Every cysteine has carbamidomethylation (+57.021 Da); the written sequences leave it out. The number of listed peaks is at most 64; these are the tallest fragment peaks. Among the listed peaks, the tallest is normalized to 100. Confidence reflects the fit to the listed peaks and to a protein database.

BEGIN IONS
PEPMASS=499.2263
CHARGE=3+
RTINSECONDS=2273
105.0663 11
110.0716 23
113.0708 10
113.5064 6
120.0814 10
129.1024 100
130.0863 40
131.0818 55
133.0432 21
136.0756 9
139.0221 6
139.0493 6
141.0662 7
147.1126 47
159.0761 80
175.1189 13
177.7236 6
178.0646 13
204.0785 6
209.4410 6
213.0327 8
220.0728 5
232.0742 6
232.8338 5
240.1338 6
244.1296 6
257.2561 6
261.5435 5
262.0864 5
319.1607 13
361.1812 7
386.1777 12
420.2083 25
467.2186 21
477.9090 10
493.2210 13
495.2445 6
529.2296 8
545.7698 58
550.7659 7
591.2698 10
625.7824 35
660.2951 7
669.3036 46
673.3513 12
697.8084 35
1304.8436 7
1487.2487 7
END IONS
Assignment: TGSCTCRPGVTGDK
Probability: 99%
Modifications: only the fixed ones
Elemental formula: C57H98N20O23S2
Matched intensity: 71%
Protein match: Protocadherin-like wing polarity protein stan (TRIADDRAFT_62266, B3SDA8)
Precursor neutral mass: 1494.657 Da
Order not fixed by the main ion series: C6-R7, P8-V10, G12-D13
Peak identities:
ion	m/z
y1	147.1126
y3	319.1607
y4	420.2083
y7	673.3513
y9^2	495.2445
y10^2	545.7698
y11^2	625.7824
y12^2	669.3036
y13^2	697.8084
b2	159.0761
y1-18	129.1024
y1-17	130.0863
y2-18	244.1296
y12-18^2	660.2951
b2-18	141.0662
a2	131.0818
parent-18^3	493.2210
int(CT)	262.0864
imm(C(cam))	133.0432

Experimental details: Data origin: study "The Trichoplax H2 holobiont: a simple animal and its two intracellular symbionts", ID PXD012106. The origin of the sample is Trichoplax sp. H2. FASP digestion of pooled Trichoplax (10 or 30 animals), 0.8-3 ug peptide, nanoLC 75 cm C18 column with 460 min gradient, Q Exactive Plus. Peptides were produced with trypsin as the protease. Fragment ions were generated by HCD.